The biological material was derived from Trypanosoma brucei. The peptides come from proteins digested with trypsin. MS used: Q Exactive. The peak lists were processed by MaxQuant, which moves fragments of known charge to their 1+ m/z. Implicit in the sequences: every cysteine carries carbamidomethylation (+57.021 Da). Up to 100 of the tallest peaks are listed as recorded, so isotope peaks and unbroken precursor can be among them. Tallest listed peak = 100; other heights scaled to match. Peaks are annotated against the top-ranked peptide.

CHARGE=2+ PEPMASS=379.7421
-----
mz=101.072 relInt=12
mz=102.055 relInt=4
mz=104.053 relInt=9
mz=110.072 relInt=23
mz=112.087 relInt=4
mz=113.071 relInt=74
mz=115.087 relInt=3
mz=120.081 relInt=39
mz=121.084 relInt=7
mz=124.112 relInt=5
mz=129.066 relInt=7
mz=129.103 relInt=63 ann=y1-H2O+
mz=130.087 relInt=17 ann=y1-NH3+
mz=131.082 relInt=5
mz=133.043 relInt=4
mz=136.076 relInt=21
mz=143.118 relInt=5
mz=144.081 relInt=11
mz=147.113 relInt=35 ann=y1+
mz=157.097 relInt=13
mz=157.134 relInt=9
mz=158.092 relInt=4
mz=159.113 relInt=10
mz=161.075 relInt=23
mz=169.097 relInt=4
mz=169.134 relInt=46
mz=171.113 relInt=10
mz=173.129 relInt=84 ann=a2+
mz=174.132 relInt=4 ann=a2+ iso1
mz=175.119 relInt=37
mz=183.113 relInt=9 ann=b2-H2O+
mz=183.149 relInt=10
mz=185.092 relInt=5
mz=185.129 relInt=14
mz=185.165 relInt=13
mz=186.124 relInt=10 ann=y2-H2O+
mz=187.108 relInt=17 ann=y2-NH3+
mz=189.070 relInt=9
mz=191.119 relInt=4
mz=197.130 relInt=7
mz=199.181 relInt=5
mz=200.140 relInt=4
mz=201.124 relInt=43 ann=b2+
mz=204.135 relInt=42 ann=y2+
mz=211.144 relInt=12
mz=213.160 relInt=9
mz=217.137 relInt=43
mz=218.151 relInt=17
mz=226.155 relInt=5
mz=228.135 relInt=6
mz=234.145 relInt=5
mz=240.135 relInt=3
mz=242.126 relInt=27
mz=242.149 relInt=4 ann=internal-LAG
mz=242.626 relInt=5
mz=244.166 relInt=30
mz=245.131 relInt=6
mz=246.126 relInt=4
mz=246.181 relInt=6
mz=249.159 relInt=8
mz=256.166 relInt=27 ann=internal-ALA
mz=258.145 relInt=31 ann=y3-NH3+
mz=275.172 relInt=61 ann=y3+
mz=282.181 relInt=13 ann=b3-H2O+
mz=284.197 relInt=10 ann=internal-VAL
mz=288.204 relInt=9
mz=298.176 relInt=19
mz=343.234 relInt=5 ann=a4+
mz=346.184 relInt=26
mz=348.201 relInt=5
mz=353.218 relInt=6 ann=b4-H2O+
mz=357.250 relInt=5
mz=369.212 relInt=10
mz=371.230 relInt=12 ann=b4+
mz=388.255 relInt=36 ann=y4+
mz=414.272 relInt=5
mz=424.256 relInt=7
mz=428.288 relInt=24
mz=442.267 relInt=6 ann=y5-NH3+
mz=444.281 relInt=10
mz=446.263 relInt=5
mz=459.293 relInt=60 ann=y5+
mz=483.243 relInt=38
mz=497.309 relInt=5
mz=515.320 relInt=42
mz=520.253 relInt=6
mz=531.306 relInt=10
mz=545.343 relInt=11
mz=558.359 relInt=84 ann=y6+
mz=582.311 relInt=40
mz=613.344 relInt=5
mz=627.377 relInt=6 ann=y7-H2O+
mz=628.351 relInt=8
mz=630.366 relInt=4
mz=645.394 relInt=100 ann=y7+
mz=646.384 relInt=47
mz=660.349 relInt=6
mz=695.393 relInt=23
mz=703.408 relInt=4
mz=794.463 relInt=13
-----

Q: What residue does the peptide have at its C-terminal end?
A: Lysine, written K.

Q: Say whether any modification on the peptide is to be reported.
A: No.

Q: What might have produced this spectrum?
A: ISVALAGK
P(correct): 99%

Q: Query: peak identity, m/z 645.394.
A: m/z 645.394: y7+, the last 7 residues (SVALAGK), charge 1+.

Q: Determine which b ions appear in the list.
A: b2 and b4.

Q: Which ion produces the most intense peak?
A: Ion y7+ is the peak at m/z 645.394: the last 7 residues (SVALAGK), charge 1+.

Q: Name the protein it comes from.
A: 40S ribosomal protein S25 (Tb03.1J15.510, Q57XX0), residues 77 to 84.